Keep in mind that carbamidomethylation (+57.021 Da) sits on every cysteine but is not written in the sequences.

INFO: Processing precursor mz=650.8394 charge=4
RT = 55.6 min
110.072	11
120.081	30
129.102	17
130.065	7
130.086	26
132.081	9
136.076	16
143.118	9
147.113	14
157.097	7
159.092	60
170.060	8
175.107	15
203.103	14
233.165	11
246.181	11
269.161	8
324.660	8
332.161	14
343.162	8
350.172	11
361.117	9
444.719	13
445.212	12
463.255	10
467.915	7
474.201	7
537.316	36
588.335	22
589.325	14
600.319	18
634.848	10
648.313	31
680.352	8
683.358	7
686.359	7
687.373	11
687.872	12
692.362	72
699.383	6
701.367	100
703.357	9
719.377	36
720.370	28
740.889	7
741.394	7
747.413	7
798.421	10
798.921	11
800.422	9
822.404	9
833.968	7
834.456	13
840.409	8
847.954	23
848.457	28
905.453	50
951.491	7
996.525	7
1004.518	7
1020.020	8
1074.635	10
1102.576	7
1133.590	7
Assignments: {"y1 +K": 147.113, "y2 +V": 246.181, "y5 +DDL": 589.325, "y6 +M": 720.370, "y9 +PVW": 1102.576, "y10^2+ +P": 600.319, "y17^2+": 951.491, "y18^2+ +H": 1020.020, "y18^3+": 680.352, "b2 +TT": 203.103, "b3 +F": 350.172, "b4 +I": 463.255, "b6 +VH": 699.383, "b13^2+": 701.367, "b13^3+": 467.915, "b15^2+ +PP": 798.421, "b16^2+ +V": 847.954, "y1-18": 129.102, "y1-17": 130.086, "y7-18^2+": 444.719, "y7-17^2+": 445.212, "b3-18": 332.161, "b13-18^2+": 692.362, "b14-18^2+": 740.889, "b14-17^2+": 741.394, "a2": 175.107, "internal PTGS": 343.162, "imm H": 110.072, "imm F": 120.081, "imm W": 159.092, "b15^2+ iso1": 798.921, "b16^2+ iso1": 848.457}
Rank 1: TTFIVHGFRPTGSPPVWMDDLVK
How sure: almost certain
Lower-ranked matches: none
Molecular formula: C121H182N30O32S
Theoretical neutral mass: 2599.3257 Da
Precursor mass error: +1.1 ppm
Explained intensity: 60%
Bond coverage: 13 of 22
Organism: Homo sapiens
Observed mass: 2599.328 Da
Order taken from the database: G7-S13, D19-L21

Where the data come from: The sample derives from Homo sapiens. Digestion was done with trypsin. Note that fragmentation was by HCD.